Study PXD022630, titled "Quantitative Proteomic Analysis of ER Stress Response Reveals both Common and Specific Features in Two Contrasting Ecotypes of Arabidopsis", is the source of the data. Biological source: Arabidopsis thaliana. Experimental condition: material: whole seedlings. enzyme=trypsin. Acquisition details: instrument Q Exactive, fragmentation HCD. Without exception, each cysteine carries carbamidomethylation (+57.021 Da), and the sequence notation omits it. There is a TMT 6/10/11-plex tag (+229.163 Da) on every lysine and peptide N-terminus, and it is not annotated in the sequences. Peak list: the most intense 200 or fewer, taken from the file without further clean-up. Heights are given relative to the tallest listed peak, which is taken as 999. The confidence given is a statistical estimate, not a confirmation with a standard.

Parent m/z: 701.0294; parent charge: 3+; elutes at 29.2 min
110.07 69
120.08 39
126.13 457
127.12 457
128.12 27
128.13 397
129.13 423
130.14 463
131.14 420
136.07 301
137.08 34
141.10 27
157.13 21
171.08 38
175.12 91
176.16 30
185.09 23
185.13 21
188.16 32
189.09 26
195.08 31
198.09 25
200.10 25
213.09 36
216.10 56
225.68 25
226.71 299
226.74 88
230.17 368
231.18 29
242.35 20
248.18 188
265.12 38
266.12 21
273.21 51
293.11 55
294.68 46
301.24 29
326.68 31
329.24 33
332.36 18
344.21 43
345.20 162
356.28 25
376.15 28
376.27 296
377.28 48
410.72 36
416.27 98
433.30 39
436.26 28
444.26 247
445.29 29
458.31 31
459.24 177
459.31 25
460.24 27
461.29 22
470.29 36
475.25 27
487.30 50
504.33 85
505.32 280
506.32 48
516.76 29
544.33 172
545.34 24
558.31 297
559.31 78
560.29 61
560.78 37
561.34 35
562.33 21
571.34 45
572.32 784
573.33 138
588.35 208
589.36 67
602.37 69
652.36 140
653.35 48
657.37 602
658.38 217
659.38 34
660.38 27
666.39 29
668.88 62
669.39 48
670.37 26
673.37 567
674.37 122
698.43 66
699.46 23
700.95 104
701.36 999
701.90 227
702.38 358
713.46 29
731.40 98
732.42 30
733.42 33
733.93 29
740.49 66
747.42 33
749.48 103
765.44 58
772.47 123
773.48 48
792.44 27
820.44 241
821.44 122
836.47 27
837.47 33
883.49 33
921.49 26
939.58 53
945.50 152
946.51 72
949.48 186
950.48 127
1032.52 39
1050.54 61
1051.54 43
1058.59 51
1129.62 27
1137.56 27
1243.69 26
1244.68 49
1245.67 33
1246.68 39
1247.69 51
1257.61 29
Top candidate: NDVVYETSQALM[Oxidation]EK
Certainty: firm, 99%
Mods: oxidation on M12
Formula: C85[13C]8H151N19[15N]2O31S
Intensity explained: 49%
Bond coverage: 13 of 13
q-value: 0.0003
Observed mass: 2100.066 Da
Residues whose order the peaks leave open: none
Marked peaks: 126.13 (reporter); 127.12 (reporter); 128.13 (reporter); 129.13 (reporter); 130.14 (reporter); 131.14 (reporter); 136.07 (immonium Y); 137.08 (immonium Y isotope); 230.17 (cleaved tag); 231.18 (cleaved tag isotope); 294.68 (y3-CH4SO 2+); 326.68 (y3 2+); 344.21 (b1); 376.27 (y1); 377.28 (y1 isotope); 459.24 (b2); 460.24 (b2 isotope); 487.30 (y2-H2O); 505.32 (y2); 506.32 (y2 isotope); 558.31 (b3); 559.31 (b3 isotope); 588.35 (y3-CH4SO); 589.36 (y3-CH4SO isotope); 652.36 (y3); 653.35 (y3 isotope); 657.37 (b4); 658.38 (b4 isotope); 659.38 (b4 2nd isotope); 660.38 (b4 3rd isotope); 747.42 (y4-H2O); 765.44 (y4); 772.47 (y5-CH4SO); 773.48 (y5-CH4SO isotope); 792.44 (a5); 820.44 (b5); 821.44 (b5 isotope); 836.47 (y5); 921.49 (a6); 949.48 (b6); 950.48 (b6 isotope); 1032.52 (b7-H2O); 1050.54 (b7); 1051.54 (b7 isotope); 1137.56 (b8)